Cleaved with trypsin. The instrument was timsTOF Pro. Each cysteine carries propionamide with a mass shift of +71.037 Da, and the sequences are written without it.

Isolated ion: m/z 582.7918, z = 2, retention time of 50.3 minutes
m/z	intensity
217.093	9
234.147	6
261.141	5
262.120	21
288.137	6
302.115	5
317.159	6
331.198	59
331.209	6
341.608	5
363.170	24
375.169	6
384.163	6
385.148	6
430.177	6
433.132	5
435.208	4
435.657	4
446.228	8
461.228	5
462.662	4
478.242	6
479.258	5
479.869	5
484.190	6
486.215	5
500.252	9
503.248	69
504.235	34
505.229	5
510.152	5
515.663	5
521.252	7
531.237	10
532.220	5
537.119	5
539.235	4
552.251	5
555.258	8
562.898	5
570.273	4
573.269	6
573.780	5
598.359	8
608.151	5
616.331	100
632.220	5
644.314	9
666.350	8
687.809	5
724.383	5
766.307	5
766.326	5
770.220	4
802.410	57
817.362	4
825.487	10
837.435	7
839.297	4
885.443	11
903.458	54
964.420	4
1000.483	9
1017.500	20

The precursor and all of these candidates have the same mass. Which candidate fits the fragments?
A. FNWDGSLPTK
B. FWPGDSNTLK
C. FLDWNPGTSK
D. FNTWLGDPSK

D, which is FNTWLGDPSK. Matched ions (b and y): 3 for A, 1 for B, 2 for C and 10 for D.

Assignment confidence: 99%
Fragment matches: y2 at 234.147, y3 at 331.198, y4 at 446.228, y5 at 503.248, y6 at 616.331, y7 at 802.410, y8 at 903.458, y9 at 1017.500, b2 at 262.120, b3 at 363.170, y5-NH3 at 486.215, y8-H2O at 885.443, y9-NH3 at 1000.483, y9-H2O 2+ at 500.252, b4-H2O at 531.237, b4-NH3 at 532.220, b5-H2O at 644.314, b7-NH3 at 817.362, precursor-H2O 2+ at 573.780, int. TW at 288.137